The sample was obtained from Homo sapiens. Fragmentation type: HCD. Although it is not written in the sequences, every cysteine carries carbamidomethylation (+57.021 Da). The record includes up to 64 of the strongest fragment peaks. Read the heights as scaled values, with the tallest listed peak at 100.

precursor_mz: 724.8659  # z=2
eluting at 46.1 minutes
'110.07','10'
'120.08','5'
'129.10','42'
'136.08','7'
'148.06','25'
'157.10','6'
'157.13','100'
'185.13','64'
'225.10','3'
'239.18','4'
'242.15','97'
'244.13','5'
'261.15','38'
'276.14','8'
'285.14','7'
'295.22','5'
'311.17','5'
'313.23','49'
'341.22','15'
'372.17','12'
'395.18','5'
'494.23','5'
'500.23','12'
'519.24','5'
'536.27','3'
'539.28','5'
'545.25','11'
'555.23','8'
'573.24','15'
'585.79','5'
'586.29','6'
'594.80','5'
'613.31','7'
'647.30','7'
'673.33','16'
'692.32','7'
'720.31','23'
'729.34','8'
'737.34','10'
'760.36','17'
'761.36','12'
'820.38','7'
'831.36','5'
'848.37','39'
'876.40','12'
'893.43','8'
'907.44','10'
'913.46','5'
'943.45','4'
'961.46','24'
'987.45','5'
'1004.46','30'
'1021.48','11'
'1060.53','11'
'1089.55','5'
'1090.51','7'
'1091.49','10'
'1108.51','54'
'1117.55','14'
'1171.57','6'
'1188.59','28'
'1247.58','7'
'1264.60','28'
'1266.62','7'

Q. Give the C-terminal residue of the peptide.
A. Glutamate (E)

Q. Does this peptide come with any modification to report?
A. No, nothing to report.

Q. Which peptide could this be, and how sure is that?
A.
1. ALGVSNFSHFQIE [99%]

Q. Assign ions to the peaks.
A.
  110.07 immonium H
  120.08 immonium F
  129.10 int GV-CO
  148.06 y1
  157.10 int GV
  157.13 a2
  185.13 b2
  225.10 int SH
  242.15 b3
  244.13 int GVS
  261.15 y2
  276.14 int FQ
  285.14 int HF
  313.23 a4
  341.22 b4
  372.17 int FSH
  500.23 int SHFQ
  519.24 y4-NH3
  536.27 y4
  585.79 b11-H2O²⁺
  586.29 b11-H2O²⁺ iso1
  594.80 b11²⁺
  673.33 y5
  760.36 y6
  907.44 y7
  913.46 b9
  1021.48 y8
  1060.53 b10
  1091.49 y9-NH3
  1108.51 y9
  1188.59 b11
  1247.58 y11-NH3
  1264.60 y11

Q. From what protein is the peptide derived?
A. Aldo-keto reductase family 1 member B10 (AKR1B10, O60218), residues 156 to 168.

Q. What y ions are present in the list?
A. y1, y2, y4, y5, y6, y7, y8, y9 and y11.

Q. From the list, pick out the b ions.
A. b2, b3, b4, b9, b10 and b11.